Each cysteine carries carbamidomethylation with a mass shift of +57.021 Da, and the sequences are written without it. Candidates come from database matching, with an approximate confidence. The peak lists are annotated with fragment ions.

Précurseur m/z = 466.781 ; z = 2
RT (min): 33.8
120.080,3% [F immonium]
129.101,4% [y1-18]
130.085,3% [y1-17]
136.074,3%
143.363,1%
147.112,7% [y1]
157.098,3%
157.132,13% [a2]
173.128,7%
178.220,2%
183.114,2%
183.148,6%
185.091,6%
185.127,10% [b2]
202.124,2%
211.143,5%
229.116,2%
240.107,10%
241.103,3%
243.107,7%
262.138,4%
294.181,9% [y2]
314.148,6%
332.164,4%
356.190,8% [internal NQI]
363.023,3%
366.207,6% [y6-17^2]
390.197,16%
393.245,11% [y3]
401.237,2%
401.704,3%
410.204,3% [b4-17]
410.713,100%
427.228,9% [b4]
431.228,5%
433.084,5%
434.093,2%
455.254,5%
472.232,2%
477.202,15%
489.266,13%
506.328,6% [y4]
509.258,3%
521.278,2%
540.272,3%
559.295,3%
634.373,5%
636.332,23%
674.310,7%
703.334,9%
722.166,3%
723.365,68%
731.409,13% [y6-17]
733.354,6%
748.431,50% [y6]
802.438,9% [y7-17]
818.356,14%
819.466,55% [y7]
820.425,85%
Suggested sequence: IANQIVFK
Chance of being right: 99%
Modifications: none
Calculated mass: 931.5491 Da
Matched intensity: 31%
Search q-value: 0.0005
Protein's organism: Drosophila melanogaster
Order taken from the database: N3-Q4
Looks chimeric with: IPSFVGADK/2 at m/z 467.26, with b2 211.143, y2 262.138, y4 390.197, y5 489.266, y6 636.332, y7 723.365

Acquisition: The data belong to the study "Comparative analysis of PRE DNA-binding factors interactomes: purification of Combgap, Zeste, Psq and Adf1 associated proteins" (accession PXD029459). Organism of origin: Drosophila melanogaster. Experimental condition: strain: S2 cells; material: nuclear extract; extract: immunoprecipitation eluate. Proteins were subjected to digestion with trypsin. The instrument in this experiment was Orbitrap Fusion Lumos.